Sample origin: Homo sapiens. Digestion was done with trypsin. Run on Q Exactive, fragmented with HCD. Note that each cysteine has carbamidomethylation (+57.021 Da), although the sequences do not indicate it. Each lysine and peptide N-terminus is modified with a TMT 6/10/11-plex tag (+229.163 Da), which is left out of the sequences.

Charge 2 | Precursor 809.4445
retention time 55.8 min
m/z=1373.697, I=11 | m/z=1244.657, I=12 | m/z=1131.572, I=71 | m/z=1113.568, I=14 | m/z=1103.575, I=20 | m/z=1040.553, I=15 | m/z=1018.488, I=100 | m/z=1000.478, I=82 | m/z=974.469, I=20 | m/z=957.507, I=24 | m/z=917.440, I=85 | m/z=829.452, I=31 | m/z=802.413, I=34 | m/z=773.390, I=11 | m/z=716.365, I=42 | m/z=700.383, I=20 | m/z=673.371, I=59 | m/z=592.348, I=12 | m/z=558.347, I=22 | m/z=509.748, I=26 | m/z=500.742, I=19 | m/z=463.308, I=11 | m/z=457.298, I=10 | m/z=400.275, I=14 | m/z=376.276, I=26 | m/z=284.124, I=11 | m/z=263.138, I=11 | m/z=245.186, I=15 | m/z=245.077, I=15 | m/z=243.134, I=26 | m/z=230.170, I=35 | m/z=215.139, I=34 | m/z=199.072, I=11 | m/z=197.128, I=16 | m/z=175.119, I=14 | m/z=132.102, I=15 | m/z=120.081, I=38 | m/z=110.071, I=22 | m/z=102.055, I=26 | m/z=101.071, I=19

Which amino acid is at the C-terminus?
Leucine or isoleucine, L/I.

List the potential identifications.
GLGTDEDTLIEIL
Certainty: 99%
Could also be: none close

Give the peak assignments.
102.055 Imm-E; 132.102 y1; 197.128 internal TL-H2O; 215.139 internal TL; 230.170 tag ion; 243.134 internal IE; 245.077 internal DE; 245.186 y2; 400.275 b2; 457.298 b3; 558.347 b4; 673.371 b5; 802.413 b6; 917.440 b7; 1000.478 b8-H2O; 1018.488 b8; 1103.575 a9; 1113.568 b9-H2O; 1131.572 b9; 1244.657 b10; 1373.697 b11

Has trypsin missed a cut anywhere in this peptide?
No, none.

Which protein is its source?
Annexin A1 (ANXA1, P04083), residues 129 to 141.

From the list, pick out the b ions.
b2, b3, b4, b5, b6, b7, b8, b9, b10 and b11.